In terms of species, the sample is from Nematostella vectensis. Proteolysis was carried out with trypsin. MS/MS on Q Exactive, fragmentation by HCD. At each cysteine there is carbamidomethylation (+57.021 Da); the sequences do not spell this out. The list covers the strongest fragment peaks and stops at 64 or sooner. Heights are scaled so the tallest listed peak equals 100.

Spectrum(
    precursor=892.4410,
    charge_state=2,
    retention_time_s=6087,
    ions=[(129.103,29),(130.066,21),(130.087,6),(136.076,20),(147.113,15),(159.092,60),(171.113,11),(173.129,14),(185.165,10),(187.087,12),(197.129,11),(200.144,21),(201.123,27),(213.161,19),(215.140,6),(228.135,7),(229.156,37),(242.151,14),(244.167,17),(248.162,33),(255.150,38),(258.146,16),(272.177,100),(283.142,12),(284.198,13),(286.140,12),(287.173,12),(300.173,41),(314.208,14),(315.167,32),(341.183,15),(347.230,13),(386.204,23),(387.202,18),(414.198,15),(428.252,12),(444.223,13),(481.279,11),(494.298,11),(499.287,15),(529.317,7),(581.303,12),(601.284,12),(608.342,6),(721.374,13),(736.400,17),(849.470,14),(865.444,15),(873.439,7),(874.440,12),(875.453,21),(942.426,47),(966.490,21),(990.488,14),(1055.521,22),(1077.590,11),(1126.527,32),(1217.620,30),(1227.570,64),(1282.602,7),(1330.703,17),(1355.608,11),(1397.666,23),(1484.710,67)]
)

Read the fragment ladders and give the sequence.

A neutral mass of 1782.867 Da follows from the precursor at m/z 892.4410 with charge 2+.

With water plus a proton (19.018) as the starting point, the y ladder from the C-terminus reads:
y1 147.113: +128.095 = K
y2 248.162: +101.049 = T
y3 347.230: +99.068 = V
y4 494.298: +147.068 = F
y5 608.342: +114.044 = N
y6 736.400: +128.058 = Q
y7 865.444: +129.044 = E
y8 966.490: +101.046 = T
y9 1126.527: +160.037 = C(+57.02)
y10 1227.570: +101.043 = T
y12 1397.666: +170.096 = a mass that would fit A + V, or G + L/I
y13 1484.710: +87.044 = S
MH+ exceeds the last y ion by 299.16, corresponding to a mass that would fit L/I + W

b ladder (N-terminus first), start = proton (1.007):
b2 300.173: +299.166 = a mass that would fit L/I + W
b3 387.202: +87.029 = S
b4 444.223: +57.021 = G

Across the two ladders, b 444.223 to the complement of y 1227.570: 113.09 = L/I

Result: <299.166>SGLTCTEQNFVTK, incomplete where a mass is shown. L is written for L/I.

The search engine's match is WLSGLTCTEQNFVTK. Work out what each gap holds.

The gap of 299.166 is WL, calculated 299.163.
Calculated mass 1782.861 Da; observed 1782.867 Da.

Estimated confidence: 0.99
Explained peaks: y1-H2O+ at 129.103, y1-NH3+ at 130.087, y1+ at 147.113, immonium W at 159.092, int GL at 171.113, int LS-CO at 173.129, int LT-H2O at 197.129, int LS at 201.123, int LT at 215.140, y2+ at 248.162, int LSG at 258.146, a2+ at 272.177, b2+ at 300.173, y3+ at 347.230, b3+ at 387.202, b4+ at 444.223, y4+ at 494.298, y5+ at 608.342, y6+ at 736.400, y7+ at 865.444, y8+ at 966.490, y9+ at 1126.527, y10+ at 1227.570, y12+ at 1397.666, y13+ at 1484.710